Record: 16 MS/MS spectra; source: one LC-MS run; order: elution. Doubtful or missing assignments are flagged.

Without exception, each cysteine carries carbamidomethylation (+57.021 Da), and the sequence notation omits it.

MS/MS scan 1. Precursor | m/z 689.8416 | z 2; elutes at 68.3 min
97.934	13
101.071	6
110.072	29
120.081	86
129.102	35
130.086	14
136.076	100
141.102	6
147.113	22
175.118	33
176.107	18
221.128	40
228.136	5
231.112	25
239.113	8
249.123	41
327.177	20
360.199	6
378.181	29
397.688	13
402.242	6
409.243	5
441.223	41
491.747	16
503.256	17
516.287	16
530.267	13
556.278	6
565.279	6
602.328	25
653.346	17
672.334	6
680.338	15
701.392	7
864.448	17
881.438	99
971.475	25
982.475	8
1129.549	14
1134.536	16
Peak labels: imm(Q) (101.071), imm(H) (110.072), imm(F) (120.081), y1 (175.118), a2 (221.128), b2-H2O (231.112), b2 (249.123), y6^2 (327.177), y3 (360.199), b3-H2O (378.181), y8^2 (441.223), y9^2 (491.747), y5 (516.287), y10-H2O^2 (556.278), y10^2 (565.279), y6 (653.346), p-H2O^2 (680.338), y8 (881.438), y10 (1129.549)
Potential peptides:
1) FTFTPMHGVGQR selected as M+1, probability 99%

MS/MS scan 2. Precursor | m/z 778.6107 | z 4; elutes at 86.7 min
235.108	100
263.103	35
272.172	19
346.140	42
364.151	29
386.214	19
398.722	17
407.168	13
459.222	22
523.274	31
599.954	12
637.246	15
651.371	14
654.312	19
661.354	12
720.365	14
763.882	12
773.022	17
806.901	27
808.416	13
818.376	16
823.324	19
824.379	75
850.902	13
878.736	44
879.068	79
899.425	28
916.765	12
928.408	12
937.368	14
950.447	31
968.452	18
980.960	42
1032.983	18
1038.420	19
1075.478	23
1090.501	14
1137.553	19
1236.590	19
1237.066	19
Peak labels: a2 (235.108), b2 (263.103), y2 (272.172), b3-H2O (346.140), b3 (364.151), y3 (386.214), int. PGHD (407.168), b4-H2O (459.222), y4 (523.274), y5 (651.371), y20^3 (773.022), y14^2 (806.901), y22^3 (824.379), y23^3 (878.736), y23^3 isotope (879.068), y18^2 (1032.983), y19^2 (1090.501)
Potential peptides:
1) DFTLYPGHDYTGMSSTTVDEELKHNPR selected as M+1, probability 99%

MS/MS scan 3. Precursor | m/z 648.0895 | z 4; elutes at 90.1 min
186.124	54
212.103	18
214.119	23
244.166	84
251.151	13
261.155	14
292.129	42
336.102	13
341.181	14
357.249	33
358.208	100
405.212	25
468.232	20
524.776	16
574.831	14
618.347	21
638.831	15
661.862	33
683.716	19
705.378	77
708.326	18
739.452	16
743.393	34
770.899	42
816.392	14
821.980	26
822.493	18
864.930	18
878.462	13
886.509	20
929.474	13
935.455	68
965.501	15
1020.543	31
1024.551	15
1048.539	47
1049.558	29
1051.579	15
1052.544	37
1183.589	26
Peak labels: int. PN (212.103), y2 (261.155), y3-NH3 (341.181), y3 (358.208), b8^2 (468.232), b9^2 (524.776), y11^2 (574.831), y12^2 (618.347), y13^2 (661.862), y14^2 (705.378), b5 (708.326), y15^2 (770.899), b8 (935.455), a9 (1020.543), b9 (1048.539)
Potential peptides:
1) FRPCFLGGIMSSSGNRPPGLVPNK selected as M+1, probability 90%

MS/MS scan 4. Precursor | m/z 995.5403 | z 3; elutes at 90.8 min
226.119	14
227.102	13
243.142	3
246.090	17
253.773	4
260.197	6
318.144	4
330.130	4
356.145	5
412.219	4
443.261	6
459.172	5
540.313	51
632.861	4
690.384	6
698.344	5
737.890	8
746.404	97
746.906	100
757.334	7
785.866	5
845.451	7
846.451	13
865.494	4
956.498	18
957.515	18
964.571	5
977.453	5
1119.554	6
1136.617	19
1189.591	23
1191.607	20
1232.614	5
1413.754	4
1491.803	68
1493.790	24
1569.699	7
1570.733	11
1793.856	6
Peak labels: y7 (865.494), y8 (964.571)
Potential peptides:
1) TAPRAVFTTGQGASAVGLTAYVQRHPVTK, probability 35%
2) something unlisted, probability 65%

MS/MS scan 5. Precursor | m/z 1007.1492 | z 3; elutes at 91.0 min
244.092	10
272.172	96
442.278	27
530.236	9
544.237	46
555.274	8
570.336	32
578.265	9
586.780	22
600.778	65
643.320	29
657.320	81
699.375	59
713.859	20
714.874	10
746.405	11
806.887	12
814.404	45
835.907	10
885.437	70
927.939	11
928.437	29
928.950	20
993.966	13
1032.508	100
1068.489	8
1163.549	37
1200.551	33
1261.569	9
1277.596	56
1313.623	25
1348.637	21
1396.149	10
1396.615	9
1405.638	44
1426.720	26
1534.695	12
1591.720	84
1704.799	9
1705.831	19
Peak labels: int. GEG (244.092), y2 (272.172), y4 (442.278), b9^2 (544.237), y5 (570.336), b10^2 (600.778), b11^2 (657.320), y6 (699.375), b12^2 (713.859), b14^2 (806.887), y7 (814.404), y8 (885.437), b17^2 (927.939), b17^2 isotope (928.437), y9 (1032.508), y10 (1163.549), b10 (1200.551), y11 (1277.596), b11 (1313.623), y12 (1348.637), y13 (1405.638), b12 (1426.720), y14 (1534.695), y15 (1591.720), y16 (1704.799)
Potential peptides:
1) KVMTESNHCLLIGEGANMFADEQGIPR selected as M+2, probability 99%

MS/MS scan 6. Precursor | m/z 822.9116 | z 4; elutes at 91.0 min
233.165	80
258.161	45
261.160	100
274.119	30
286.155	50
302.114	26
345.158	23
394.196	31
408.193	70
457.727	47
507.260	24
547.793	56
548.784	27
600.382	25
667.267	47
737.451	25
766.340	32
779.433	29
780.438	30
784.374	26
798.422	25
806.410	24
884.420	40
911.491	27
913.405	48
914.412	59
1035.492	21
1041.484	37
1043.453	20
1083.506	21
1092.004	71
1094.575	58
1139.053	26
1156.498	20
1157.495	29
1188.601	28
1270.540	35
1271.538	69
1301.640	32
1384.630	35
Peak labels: b8^2 (408.193), b9^2 (457.727), b10^2 (507.260), b11-H2O^2 (548.784), y8 (911.491)
Potential peptides:
1) GAVHSEPHVVTVN(+0.98)GQHLGDVEDVSNAIEHLK, probability 45%
2) something unlisted, probability 55%

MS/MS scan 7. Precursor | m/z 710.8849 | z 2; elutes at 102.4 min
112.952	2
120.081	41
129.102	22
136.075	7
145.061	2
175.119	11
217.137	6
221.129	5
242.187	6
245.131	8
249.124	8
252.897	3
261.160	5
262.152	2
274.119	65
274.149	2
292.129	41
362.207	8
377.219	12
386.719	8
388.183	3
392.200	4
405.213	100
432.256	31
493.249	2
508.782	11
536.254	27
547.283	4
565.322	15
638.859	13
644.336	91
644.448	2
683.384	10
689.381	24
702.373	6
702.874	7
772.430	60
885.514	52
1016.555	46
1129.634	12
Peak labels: imm(F) (120.081), b1 (145.061), y1 (175.119), int. LM-CO (217.137), int. IK (242.187), int. LM (245.131), int. FL (261.160), y2 (262.152), b2-H2O (274.119), b2 (292.129), a3 (377.219), y7^2 (386.719), int. FLM (392.200), b3 (405.213), y4 (432.256), y9^2 (508.782), b4 (536.254), y5 (547.283), y10^2 (565.322), y11^2 (638.859), y6 (644.336), p-NH3^2 (702.373), p-NH3^2 isotope (702.874), y7 (772.430), y8 (885.514), y9 (1016.555), y10 (1129.634)
Potential peptides:
1) (+43.01)-TFLMIKPDAVSR, probability 90%

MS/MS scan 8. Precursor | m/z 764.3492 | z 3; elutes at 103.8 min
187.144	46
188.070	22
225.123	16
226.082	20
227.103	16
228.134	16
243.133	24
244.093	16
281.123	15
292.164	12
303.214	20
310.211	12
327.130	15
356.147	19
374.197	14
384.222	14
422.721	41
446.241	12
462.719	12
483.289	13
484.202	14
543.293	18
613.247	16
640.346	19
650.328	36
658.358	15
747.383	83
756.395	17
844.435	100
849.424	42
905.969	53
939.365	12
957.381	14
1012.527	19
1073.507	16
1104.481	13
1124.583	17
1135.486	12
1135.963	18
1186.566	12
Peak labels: b2-H2O (226.082), int. PE (227.103), b2 (244.093), int. YK (292.164), b3-H2O (327.130), int. PEE (356.147), y6^2 (374.197), y7^2 (422.721), int. PGYK (446.241), int. PEEQ (484.202), int. PPGYK (543.293), int. PEEQE (613.247), int. PPPGYK (640.346), y5 (650.328), y6 (747.383), y7 (844.435), b8-H2O (939.365), b8 (957.381), y9 (1073.507)
Potential peptides:
1) ENTPEEQEFLDNPPPGYKW selected as M+1, probability 90%

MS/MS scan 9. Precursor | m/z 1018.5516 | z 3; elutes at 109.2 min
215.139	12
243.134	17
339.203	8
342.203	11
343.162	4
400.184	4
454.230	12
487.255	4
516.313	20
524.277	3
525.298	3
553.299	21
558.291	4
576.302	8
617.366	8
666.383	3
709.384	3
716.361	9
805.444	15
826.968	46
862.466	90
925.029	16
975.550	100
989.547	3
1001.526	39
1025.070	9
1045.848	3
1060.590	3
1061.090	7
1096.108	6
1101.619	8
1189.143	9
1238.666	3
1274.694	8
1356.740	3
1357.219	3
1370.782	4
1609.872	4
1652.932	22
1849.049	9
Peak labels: a2 (215.139), b2 (243.134), b3 (342.203), int. AAAE (343.162), b4-H2O (487.255), y5 (516.313), b5-H2O (558.291), b5 (576.302), y6 (617.366), y17^2 (826.968), y19^2 (925.029), y20^2 (989.547), y21^2 (1025.070), y22^2 (1060.590), y22^2 isotope (1061.090), y23^2 (1096.108), y11 (1101.619), y25^2 (1189.143), y26^2 (1238.666), y14 (1370.782), y17 (1652.932), y19 (1849.049)
Potential peptides:
1) ELVYAVDAAAAEPVPGQGLVNGSLLTPSGKK selected as M+2, probability 90%

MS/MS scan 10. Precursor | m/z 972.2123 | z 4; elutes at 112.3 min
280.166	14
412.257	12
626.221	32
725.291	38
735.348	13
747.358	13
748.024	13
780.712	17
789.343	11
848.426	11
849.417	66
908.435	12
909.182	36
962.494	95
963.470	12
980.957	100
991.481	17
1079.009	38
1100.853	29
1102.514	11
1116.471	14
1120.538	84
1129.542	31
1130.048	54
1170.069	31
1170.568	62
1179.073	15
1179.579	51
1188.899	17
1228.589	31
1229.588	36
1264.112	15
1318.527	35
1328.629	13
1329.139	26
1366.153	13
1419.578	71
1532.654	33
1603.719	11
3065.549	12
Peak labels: b7 (789.343), b17^2 (980.957), b19^2 (1079.009), b30^3 (1100.853), b20-H2O^2 (1120.538), b20^2 (1129.542), b20^2 isotope (1130.048), b21-H2O^2 (1170.069), b21-NH3^2 (1170.568), b21^2 (1179.073), b21^2 isotope (1179.579), b22^2 (1228.589), b23^2 (1264.112), b24^2 (1328.629), b24^2 isotope (1329.139), b14 (1603.719)
Potential peptides:
1) AMTYAHNYLGQTDHPFLPVTVVAEGKETNDFNSAF selected as M+1, probability 70%
2) AMTYAHNYLGQTDHPFLPVTVVAEGKETNDFN(+0.98)SAF, probability 10%
3) AMTYAHNYLGQTDHPFLPVTVVAEGKETN(+0.98)DFNSAF, probability 10%

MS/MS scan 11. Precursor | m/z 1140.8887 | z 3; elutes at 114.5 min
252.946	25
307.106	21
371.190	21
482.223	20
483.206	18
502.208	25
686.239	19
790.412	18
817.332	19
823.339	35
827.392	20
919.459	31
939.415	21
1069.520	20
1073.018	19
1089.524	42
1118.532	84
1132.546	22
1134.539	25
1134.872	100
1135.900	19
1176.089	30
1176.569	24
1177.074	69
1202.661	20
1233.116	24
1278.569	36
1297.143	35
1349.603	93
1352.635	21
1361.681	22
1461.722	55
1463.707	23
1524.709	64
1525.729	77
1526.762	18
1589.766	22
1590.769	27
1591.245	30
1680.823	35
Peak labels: b3 (371.190), b4-H2O (482.223), b4-NH3 (483.206), y7 (790.412), b7 (827.392), y8 (919.459), b8-NH3 (939.415), b9 (1069.520), y23^2 (1132.546), p-H2O^3 (1134.539), p-NH3^3 (1134.872), y24^2 (1176.089), y11 (1202.661), y26^2 (1297.143), y27-NH3^2 (1352.635), y31^2 (1589.766)
Potential peptides:
1) QLEEAQQELSGASSEADKASASIAVECAEALVK selected as M+1, probability 90%

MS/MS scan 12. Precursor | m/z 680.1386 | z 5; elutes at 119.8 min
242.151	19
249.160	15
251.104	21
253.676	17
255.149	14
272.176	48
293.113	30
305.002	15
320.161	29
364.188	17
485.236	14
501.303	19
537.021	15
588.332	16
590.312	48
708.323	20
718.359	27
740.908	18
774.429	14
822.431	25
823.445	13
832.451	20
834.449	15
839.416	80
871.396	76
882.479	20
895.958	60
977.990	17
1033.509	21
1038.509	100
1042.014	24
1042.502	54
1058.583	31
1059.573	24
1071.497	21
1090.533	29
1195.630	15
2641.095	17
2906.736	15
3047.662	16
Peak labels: int. SIY (364.188), int. LEQN (485.236), y6 (708.323), b11^2 (718.359), b13^2 (839.416), y7 (871.396), b14^2 (895.958), b16-NH3^2 (1033.509), b16^2 (1042.014), y9 (1071.497)
Potential peptides:
1) FIHFFHQHVLEQNLYEIQSIYENGFNK selected as M+2, probability 85%
2) something unlisted, probability 15%

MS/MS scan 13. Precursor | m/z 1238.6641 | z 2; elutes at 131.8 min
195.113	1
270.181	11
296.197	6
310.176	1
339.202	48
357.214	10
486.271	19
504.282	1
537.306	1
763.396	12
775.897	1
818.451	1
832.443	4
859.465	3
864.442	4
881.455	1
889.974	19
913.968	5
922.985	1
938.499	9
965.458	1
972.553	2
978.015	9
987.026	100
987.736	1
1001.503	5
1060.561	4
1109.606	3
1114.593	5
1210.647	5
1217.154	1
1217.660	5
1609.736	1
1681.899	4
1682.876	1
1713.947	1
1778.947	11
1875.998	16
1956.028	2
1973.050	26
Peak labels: int. PP (195.113), b2 (270.181), y2 (310.176), b3-H2O (339.202), b3 (357.214), b4-H2O (486.271), b4 (504.282), y4 (537.306), y6 (763.396), y15-H2O^2 (832.443), y7 (864.442), y16-NH3^2 (881.455), y16^2 (889.974), y17^2 (938.499), y18-H2O^2 (978.015), y18^2 (987.026), y8 (1001.503), y19^2 (1060.561), y9 (1114.593), y15 (1681.899), b16 (1713.947), y16 (1778.947), y17 (1875.998), y18-NH3 (1956.028), y18 (1973.050)
Potential peptides:
1) (+43.01)-ILSFPPPPSNGLVLHTPENLYK, probability 85%
2) something unlisted, probability 15%

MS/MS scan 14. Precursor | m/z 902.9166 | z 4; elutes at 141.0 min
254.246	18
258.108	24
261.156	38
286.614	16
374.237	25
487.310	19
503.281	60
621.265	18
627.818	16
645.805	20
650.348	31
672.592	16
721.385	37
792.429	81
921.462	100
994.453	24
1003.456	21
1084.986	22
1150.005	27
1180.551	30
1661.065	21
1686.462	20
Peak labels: b2 (258.108), y3 (261.156), y4 (374.237), y5 (503.281), y12-H2O^2 (645.805), y6 (650.348), y7 (721.385), y8 (792.429), y9 (921.462), b16-H2O^2 (994.453), b16^2 (1003.456), b17^2 (1084.986), y11 (1180.551)
Potential peptides:
1) QEFFLKDDAQHDPFWTYEQCVEAAFEIGGK selected as M+3, probability 90%

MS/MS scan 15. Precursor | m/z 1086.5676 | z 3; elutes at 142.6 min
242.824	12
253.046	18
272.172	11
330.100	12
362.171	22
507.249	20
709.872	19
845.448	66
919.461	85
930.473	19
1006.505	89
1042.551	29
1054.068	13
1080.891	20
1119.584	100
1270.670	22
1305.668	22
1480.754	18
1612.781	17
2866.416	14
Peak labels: int. DVF (362.171), y8 (919.461), y9 (1006.505), y10 (1119.584), b11 (1270.670), y12 (1305.668), y14 (1612.781)
Potential peptides:
1) LRPLSYPQTDVFLICFSVISPASFENVR selected as M+2, probability 60%
2) something unlisted, probability 40%

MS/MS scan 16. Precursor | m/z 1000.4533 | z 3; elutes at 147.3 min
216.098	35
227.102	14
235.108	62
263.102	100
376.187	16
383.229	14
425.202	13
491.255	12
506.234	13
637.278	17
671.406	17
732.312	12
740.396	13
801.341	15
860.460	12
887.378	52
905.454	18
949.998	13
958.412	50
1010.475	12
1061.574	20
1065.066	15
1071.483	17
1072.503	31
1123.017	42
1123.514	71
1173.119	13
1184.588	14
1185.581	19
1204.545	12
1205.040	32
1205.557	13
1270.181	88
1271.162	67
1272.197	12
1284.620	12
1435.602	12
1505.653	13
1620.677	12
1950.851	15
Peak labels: a2 (235.108), b2 (263.102), b3 (376.187), int. PVVS (383.229), y19^2 (1123.017), y19^2 isotope (1123.514), y20^2 (1204.545), y20^2 isotope (1205.040), y12 (1505.653), y13 (1620.677)
Potential peptides:
1) DFISQYPVVSIEDAFDQDHWDAWSK selected as M+1, probability 80%
2) DFISQ(+0.98)YPVVSIEDAFDQDHWDAWSK, probability 10%

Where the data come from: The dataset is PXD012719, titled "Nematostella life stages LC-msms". Biological source: Nematostella vectensis. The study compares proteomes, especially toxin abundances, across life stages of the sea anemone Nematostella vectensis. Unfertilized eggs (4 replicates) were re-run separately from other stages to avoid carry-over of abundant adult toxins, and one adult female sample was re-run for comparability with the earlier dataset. Enzyme: trypsin. Fragmentation: HCD; instrument: Q Exactive.